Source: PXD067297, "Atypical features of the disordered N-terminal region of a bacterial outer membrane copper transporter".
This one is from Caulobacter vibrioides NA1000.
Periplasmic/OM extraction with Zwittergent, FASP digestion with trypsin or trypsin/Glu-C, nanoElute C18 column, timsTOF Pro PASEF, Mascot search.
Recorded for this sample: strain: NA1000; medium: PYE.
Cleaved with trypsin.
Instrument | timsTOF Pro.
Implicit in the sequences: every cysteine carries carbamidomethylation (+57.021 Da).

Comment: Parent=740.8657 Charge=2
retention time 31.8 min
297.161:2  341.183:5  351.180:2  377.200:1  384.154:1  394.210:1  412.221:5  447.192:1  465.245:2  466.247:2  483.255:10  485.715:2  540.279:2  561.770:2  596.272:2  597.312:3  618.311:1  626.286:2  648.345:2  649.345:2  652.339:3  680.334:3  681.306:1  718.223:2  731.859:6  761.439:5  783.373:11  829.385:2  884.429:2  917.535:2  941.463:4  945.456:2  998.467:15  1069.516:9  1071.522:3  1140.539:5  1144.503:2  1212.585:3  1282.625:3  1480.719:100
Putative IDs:
- PTAAAAGGTMNYVTR: 99%
Mods: none | Theoretical neutral mass: 1479.7140 Da | Precursor mass error: +1.9 ppm | Observed mass: 1479.717 Da | Cleavage: one end was not made by the enzyme
Peak labels: 652.339 -> y5 | 783.373 -> y6 | 884.429 -> y7 | 941.463 -> y8 | 998.467 -> y9 | 1069.516 -> y10 | 1140.539 -> y11 | 1282.625 -> y13 | 341.183 -> b4 | 412.221 -> b5 | 483.255 -> b6 | 540.279 -> b7 | 829.385 -> b10 | 561.770 -> y11-H2O²⁺ | 394.210 -> b5-H2O | 465.245 -> b6-H2O | 680.334 -> b9-H2O | 731.859 -> parent-H2O²⁺ | 1480.719 -> parent